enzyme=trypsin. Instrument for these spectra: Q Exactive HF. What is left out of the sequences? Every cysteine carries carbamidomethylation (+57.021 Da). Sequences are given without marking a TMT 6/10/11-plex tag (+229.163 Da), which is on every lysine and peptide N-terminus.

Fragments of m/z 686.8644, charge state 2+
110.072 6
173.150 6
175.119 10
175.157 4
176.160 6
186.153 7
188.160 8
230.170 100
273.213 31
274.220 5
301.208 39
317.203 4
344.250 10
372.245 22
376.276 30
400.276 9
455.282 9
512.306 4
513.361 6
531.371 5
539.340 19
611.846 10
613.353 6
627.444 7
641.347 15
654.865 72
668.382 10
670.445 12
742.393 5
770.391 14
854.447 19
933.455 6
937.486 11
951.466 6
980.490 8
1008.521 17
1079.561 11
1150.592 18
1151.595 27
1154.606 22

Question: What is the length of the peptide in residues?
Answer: A total of 8 residues.

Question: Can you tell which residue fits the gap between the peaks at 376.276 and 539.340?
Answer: Taking the difference yields 163.064, in agreement with tyrosine (Y), residue mass 163.063.

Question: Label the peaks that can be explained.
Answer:
230.170 whole tag
654.865 p-CH4SO++
301.208 b1
273.213 a1
376.276 y1
372.245 b2
854.447 y5
539.340 y2
1008.521 y7-CH4SO
641.347 b5-CH4SO
770.391 b6-CH4SO
937.486 y6-CH4SO
344.250 a2
668.382 y3
455.282 b3-CH4SO
933.455 b7-CH4SO
512.306 b4-CH4SO

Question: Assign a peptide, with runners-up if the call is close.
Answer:
- AAM[Oxidation]GEEYK | 0.99

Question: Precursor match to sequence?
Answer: The mass error is +2.4 ppm, as the calculated m/z is 686.8628.

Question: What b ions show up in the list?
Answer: b1 and b2.